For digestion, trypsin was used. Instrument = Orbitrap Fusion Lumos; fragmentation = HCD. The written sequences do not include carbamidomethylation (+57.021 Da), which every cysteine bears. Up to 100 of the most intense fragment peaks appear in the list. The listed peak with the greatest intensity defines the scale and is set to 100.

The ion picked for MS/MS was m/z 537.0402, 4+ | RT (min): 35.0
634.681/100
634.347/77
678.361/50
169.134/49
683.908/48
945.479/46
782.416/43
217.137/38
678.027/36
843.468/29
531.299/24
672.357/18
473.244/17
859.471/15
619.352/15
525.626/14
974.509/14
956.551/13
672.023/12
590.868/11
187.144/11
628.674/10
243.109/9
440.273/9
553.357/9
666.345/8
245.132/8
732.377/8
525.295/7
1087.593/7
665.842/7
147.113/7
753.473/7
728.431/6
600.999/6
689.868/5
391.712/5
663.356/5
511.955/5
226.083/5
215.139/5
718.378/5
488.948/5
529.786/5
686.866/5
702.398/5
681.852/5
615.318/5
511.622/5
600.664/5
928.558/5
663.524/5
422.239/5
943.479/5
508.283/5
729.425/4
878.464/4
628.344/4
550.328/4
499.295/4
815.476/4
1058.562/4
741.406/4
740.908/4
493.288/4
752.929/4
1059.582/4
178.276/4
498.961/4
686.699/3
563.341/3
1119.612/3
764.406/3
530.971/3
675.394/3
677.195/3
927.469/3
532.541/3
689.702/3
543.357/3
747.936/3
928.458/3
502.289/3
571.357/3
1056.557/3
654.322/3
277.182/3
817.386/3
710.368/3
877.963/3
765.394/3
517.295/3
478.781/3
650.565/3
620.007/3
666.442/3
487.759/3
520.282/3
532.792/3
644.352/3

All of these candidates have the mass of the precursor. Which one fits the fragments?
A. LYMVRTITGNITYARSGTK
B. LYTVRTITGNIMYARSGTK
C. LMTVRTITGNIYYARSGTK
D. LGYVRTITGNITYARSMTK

Candidate C, LMTVRTITGNIYYARSGTK.

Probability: 99%
Marked peaks:
y17+++ M+1 634.681
y17+++ 634.347
y18+++ M+1 678.361
y8+ 945.479
y7+ 782.416
a2+ 217.137
y18+++ 678.027
y8++ 473.244
y6+ 619.352
y12++ M+1 666.345
b2+ 245.132
b10+ 1087.593
y12++ 665.842
y1+ 147.113
y16+++ M+1 600.999
y7++ 391.712
y9++ 529.786
b6+ 702.398
y11++ 615.318
y16+++ 600.664
b7+ 815.476
y9+ 1058.562
y7-H2O+ 764.406
y8-H2O+ 927.469
precursor-H2O++++ 532.541
y8-NH3+ 928.458
y7-NH3+ 765.394
precursor-NH3++++ 532.792